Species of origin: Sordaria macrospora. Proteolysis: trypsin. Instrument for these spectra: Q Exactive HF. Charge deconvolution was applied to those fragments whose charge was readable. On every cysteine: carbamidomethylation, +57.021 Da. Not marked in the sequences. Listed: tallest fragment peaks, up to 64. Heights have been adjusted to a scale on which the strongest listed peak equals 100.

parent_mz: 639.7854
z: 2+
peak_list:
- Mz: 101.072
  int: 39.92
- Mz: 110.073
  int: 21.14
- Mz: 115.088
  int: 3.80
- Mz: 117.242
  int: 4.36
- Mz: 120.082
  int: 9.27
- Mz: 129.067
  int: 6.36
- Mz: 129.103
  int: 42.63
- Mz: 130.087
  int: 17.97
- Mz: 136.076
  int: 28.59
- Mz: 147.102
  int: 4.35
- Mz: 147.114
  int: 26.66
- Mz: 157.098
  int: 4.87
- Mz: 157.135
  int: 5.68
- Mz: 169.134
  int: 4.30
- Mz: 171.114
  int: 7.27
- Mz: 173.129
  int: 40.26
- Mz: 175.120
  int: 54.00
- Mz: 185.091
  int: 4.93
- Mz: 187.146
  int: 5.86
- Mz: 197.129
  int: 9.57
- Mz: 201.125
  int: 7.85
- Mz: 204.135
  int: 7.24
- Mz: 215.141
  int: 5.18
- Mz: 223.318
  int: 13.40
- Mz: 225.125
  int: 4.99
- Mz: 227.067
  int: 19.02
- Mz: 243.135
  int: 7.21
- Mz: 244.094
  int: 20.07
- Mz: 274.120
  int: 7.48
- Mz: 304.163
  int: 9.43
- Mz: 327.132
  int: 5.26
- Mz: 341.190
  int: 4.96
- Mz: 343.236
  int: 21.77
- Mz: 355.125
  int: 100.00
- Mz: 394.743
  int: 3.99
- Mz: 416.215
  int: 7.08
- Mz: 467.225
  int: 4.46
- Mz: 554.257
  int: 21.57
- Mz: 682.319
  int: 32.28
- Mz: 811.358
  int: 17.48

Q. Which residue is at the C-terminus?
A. Arginine, symbol R.

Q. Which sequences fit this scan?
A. [Gln->pyro-Glu]-QDQLEQSYER 0.99

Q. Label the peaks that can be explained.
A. Imm-Q 101.072 | Imm-Y 136.076 | y1 175.120 | internal-LE-CO 215.141 | internal-LE-H2O 225.125 | b2 227.067 | internal-LE 243.135 | internal-DQ 244.094 | y2 304.163 | a3 327.132 | b3 355.125 | y3 467.225 | y4 554.257 | y5 682.319 | y6 811.358

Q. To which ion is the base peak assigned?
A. Identity of m/z 355.125: b3 - the first 3 residues (QDQ), charge 1+.